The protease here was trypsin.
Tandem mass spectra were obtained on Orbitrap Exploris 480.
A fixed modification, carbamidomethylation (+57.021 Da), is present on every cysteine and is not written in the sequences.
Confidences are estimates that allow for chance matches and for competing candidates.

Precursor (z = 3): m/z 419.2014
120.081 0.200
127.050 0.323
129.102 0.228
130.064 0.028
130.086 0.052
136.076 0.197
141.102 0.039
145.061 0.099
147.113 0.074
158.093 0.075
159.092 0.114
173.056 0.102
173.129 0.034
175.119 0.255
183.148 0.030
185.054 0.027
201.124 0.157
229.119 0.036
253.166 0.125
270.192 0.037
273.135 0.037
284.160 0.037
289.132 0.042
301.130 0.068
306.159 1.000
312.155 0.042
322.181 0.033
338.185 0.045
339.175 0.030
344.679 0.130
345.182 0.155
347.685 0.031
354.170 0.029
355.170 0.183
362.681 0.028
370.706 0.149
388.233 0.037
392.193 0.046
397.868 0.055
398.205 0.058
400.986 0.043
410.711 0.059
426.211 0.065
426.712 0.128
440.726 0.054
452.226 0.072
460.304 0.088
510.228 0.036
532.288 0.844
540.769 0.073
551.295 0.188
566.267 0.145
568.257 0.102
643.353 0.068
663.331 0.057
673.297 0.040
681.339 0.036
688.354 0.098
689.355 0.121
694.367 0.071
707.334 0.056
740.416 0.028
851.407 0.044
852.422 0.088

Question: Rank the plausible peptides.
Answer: {"M[Oxidation]DLWKNNYR": "99%"}

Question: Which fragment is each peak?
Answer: 175.119 [y1], 338.185 [y2], 452.226 [y3], 566.267 [y4], 694.367 [y5], 347.685 [y5^2], 440.726 [y6^2], 158.093 [y1-NH3], 339.175 [y5-NH3^2], 312.155 [b3-CH4SO], 673.297 [b5-NH3], 397.868 [parent-CH4SO^3], 136.076 [imm. Y], 159.092 [imm. W], 398.205 [parent-CH4SO^3 13C]

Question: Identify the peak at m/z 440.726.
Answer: m/z 440.726 corresponds to y6^2, i.e. the last 6 residues (WKNNYR), charge 2+.